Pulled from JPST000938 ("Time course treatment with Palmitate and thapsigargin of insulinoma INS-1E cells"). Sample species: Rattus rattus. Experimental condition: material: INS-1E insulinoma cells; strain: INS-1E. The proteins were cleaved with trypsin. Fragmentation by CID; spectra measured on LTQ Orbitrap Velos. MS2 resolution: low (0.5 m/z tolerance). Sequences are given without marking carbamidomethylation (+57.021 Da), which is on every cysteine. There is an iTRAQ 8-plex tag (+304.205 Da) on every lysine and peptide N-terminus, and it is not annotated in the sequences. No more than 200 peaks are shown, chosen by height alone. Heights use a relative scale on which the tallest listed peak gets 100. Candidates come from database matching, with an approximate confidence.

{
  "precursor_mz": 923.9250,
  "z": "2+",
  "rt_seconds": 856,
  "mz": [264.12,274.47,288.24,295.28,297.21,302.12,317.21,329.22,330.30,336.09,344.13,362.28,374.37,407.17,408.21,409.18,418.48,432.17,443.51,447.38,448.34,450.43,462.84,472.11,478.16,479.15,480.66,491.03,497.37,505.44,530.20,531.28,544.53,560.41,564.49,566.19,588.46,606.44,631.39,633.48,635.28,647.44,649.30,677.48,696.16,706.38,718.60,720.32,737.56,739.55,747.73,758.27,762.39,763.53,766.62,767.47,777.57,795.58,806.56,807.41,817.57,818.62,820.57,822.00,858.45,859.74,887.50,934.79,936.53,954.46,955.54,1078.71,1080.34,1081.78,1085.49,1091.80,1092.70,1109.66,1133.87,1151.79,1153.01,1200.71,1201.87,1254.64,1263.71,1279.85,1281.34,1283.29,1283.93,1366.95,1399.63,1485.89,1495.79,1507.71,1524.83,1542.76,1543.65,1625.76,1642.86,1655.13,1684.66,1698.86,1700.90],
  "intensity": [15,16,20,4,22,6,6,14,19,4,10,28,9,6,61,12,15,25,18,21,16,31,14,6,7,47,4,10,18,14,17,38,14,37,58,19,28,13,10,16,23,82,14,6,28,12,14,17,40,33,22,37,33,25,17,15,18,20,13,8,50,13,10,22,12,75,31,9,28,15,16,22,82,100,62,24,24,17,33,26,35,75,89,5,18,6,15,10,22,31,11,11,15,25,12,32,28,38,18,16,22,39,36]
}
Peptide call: GSDSSESMDSGAGSIR
Certainty: 98%
Close rivals: n/a
Molecular formula: C64[13C]7H119N22[15N]O32S; Theoretical neutral mass: 1845.8317 Da; Precursor error: +2.0 ppm; Intensity explained: 22%; Bonds covered: 10 of 15; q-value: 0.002; Specificity: one end was not made by the enzyme; Stretches of unproven order: S2-D3, G11-A12, G13-S14, I15-R16
Labelled peaks:
* 288.24 = y2
* 362.28 = b1
* 432.17 = y4
* 447.38 = y9 2+
* 491.03 = y10 2+
* 560.41 = y6
* 564.49 = b3
* 633.48 = b4-H2O
* 647.44 = y7
* 720.32 = b5-H2O
* 762.39 = y8
* 936.53 = b7-H2O
* 954.46 = b7
* 1085.49 = b8
* 1109.66 = y11
* 1200.71 = b9
* 1485.89 = y15